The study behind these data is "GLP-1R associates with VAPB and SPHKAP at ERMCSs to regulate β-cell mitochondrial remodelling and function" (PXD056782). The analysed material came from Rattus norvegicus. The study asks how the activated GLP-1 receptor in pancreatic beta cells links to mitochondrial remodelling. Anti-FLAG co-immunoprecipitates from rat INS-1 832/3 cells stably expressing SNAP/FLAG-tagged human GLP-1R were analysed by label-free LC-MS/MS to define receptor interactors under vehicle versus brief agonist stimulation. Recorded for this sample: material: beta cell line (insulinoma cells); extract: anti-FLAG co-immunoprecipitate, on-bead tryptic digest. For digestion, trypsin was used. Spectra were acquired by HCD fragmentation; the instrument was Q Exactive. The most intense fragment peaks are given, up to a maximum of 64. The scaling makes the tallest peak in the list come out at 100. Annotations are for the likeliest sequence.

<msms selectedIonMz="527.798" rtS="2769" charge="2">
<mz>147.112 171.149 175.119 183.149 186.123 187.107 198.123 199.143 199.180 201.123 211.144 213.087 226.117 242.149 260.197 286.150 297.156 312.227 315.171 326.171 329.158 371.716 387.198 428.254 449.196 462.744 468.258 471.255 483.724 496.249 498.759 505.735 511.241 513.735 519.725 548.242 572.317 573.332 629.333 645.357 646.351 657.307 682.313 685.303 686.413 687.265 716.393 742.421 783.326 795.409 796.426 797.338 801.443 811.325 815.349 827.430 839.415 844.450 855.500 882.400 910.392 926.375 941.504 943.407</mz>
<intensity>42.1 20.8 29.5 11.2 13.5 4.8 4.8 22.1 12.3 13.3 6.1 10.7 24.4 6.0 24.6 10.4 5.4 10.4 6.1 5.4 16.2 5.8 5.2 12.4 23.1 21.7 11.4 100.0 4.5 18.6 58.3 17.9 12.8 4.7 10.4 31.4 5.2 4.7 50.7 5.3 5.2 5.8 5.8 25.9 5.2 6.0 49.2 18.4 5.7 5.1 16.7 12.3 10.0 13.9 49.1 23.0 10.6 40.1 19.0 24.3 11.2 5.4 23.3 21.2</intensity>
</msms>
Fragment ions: 147.112 [y1] | 260.197 [y2] | 645.357 [y5] | 716.393 [y6] | 844.450 [y7] | 941.504 [y8] | 471.255 [y8²⁺] | 211.144 [b2] | 827.430 [y7-NH3] | 462.744 [y8-NH3²⁺] | 183.149 [a2] | 297.156 [int(PQA)] | 682.313 [int(PQAQQE)]
Top hit: LPQAQQELK, secure, 99%
Formula: C46H79N13O15
Theoretical neutral mass: 1053.5819 Da
Cleavages seen: 6 of 8
Order not shown by the fragments: Q5-E7
Apparently also in the isolation window: VVLIGGKPDR/2 at m/z 527.32, with 175.119 [y1] | 199.143 [b2] | 312.227 [b3] | 387.198 [y3] | 572.317 [y5] | 629.333 [y6] | 742.421 [y7] | 855.500 [y8]